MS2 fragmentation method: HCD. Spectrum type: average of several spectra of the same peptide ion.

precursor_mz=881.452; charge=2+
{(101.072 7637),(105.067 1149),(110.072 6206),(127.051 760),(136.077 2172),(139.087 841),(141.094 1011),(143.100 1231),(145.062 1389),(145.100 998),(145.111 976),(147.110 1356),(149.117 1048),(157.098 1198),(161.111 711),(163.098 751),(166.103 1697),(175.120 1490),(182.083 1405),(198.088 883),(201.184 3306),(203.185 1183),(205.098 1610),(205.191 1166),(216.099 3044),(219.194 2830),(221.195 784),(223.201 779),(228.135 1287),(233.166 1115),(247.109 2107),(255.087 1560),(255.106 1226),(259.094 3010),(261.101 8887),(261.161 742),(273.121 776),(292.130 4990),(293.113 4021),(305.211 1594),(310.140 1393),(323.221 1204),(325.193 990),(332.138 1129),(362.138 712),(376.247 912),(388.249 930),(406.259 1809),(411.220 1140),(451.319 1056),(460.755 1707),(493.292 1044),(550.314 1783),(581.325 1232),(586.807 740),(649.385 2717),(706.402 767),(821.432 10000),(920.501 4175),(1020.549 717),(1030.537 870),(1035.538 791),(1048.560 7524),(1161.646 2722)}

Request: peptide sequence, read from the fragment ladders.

Converting the precursor at m/z 881.452 (2+) to neutral mass gives 1760.889 Da.

b ladder from the N-terminus, baseline proton = 1.007:
b1 406.259: +405.252 = T with the terminal +304.21
b2 493.292: +87.033 = S
b3 550.314: +57.022 = G
b4 649.385: +99.071 = V
b5 706.402: +57.017 = G
b6 821.432: +115.030 = D
b7 920.501: +99.069 = V
b8 1048.560: +128.059 = Q
b9 1161.646: +113.086 = L/I
Remaining mass between the last b ion and MH+ - H2O: 582.24 = residues left unassigned

What the steps support is (itraq8)-TSGVGDVQL<582.24>; they leave the rest open. Each L may be isoleucine.

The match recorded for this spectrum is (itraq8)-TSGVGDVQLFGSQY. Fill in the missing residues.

FGSQY weighs 582.244, for the gap of 582.24.
Whole peptide: calculated 1760.889 Da, measured 1760.889.

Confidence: 99%
Annotated peaks: Q immonium (101.072), Y immonium (136.077), y1 (182.083), int. GSQ-H2O (255.106), int. GSQ (273.121), y2-H2O (292.130), y2-NH3 (293.113), cleaved tag (305.211), y2 (310.140), b1 (406.259), b2 (493.292), b3 (550.314), b4 (649.385), b5 (706.402), b6 (821.432), b7 (920.501), b8-H2O (1030.537), b8 (1048.560), b9 (1161.646)